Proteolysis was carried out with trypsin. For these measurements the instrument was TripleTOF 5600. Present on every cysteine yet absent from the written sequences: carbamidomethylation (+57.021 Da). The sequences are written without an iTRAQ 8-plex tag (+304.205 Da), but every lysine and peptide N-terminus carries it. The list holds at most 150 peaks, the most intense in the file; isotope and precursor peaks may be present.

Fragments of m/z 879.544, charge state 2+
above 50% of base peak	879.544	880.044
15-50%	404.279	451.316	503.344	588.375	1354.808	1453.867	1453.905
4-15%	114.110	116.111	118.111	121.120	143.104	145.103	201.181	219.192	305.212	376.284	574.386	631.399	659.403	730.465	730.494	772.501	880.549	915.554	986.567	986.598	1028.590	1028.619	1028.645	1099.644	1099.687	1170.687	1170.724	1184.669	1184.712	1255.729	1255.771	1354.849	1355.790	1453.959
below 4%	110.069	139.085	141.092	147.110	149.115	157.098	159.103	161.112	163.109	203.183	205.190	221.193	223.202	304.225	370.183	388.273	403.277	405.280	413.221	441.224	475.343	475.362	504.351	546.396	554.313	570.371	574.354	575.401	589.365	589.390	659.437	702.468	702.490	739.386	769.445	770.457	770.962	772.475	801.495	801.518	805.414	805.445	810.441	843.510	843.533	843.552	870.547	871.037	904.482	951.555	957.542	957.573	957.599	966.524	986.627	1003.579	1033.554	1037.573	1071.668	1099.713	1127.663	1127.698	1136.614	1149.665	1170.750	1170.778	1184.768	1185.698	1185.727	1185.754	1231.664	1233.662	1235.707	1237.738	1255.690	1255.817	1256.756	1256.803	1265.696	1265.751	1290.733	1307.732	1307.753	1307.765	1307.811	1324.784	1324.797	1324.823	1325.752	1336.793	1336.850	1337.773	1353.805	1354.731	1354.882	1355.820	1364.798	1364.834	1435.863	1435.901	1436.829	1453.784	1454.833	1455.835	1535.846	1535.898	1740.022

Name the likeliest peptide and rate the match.
1. VVAGVANALAHK | high, 99%

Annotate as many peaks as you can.
110.069 = Imm-H, 114.110 = reporter ion, 116.111 = reporter ion, 118.111 = reporter ion, 121.120 = reporter ion, 157.098 = internal-GV, 305.212 = cleaved tag, 376.284 = a1, 404.279 = b1, 405.280 = b1 iso1, 451.316 = y1, 475.362 = a2, 503.344 = b2, 504.351 = b2 iso1, 546.396 = a3, 574.386 = b3, 588.375 = y2, 631.399 = b4, 659.403 = y3, 730.465 = b5, 772.501 = y4, 801.518 = b6, 843.533 = y5, 870.547 = precursor-18(2+), 871.037 = precursor-17(2+), 879.544 = precursor(2+), 880.044 = precursor(2+) iso1, 880.549 = precursor(2+) iso2, 915.554 = b7, 957.573 = y6, 986.598 = b8, 1028.619 = y7, 1099.687 = b9, 1127.698 = y8, 1170.724 = b10, 1184.712 = y9, 1255.729 = y10, 1290.733 = b11-17, 1307.765 = b11, 1337.773 = y11-17, 1354.808 = y11

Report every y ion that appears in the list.
y1, y2, y3, y4, y5, y6, y7, y8, y9, y10 and y11.

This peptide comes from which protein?
Hemoglobin subunit beta-A/B (HBB, P07412), residues 133 to 144 (not unique: other genes encoding it, 1).

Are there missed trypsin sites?
Missed sites: 0.